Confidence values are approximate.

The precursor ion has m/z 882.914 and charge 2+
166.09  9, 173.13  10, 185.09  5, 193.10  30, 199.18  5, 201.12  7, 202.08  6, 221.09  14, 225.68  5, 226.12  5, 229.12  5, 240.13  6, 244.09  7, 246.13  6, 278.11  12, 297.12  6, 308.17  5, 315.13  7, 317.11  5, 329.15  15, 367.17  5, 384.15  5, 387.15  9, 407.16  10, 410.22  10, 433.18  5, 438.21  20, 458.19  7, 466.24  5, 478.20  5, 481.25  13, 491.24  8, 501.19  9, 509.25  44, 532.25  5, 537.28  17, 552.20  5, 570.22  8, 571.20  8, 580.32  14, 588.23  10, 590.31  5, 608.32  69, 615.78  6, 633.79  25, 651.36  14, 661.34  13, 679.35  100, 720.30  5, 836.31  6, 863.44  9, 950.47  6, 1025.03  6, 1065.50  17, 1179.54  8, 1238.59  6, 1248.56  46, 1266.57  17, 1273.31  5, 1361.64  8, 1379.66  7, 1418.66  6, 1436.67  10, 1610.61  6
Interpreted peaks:
* 166.09 = y1 +F
* 329.15 = y2 +Y
* 438.21 = b5
* 509.25 = b6 +A
* 608.32 = b7 +V
* 679.35 = b8 +A
* 863.44 = b10 +PS
* 950.47 = b11 +S
* 1065.50 = b12 +D
* 1179.54 = b13 +N
* 1266.57 = b14 +S
* 633.79 = b14^2
* 1379.66 = b15 +I
* 1436.67 = b16 +G
* 226.12 = b3-H2O
* 491.24 = b6-H2O
* 590.31 = b7-H2O
* 661.34 = b8-H2O
* 1248.56 = b14-H2O
* 1361.64 = b15-H2O
* 1418.66 = b16-H2O
* 410.22 = a5
* 481.25 = a6
* 580.32 = a7
* 651.36 = a8
* 1238.59 = a14
* 173.13 = int(SI-CO)
* 185.09 = int(PS)
* 193.10 = int(GY-CO)
* 201.12 = int(SI)
* 202.08 = int(NS)
* 221.09 = int(GY)
* 308.17 = int(HAV)
* 317.11 = int(SDN)
* 367.17 = int(ATGH)
* 387.15 = int(PSSD)
* 501.19 = int(PSSDN)
* 588.23 = int(PSSDNS)
ID: AATGHAVAPSSDNSIGYF [0.99]
Modifications: none | Formula: C77H113N21O27 | Cleavages seen: 12 of 17 | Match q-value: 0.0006 | Protein match: ATP synthase F(0) complex subunit B1, mitochondrial (asb-1, Q20053) | Residues: 22-39 | Organism: Caenorhabditis elegans | Neutral mass: 1763.813 Da | Termini: one end was not made by the enzyme | Residues the ladder does not order: A1-H5, P9-S10

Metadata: This sample is of Caenorhabditis elegans origin. Conditions of this sample: strain: syp-4::ha(ie29); gfp::cosa-1(meIs8); genotype: HA-tagged SYP-4, GFP-tagged COSA-1; material: meiotic nuclei from germline; time: young adult (48 hours after L1); medium: peptone-enriched nematode growth medium with E. coli OP50; treatment: bait: anti-HA antibody (SYP-4::HA); extract: anti-HA immunoprecipitation, in-gel digestion. Peptides were generated by digestion with chymotrypsin.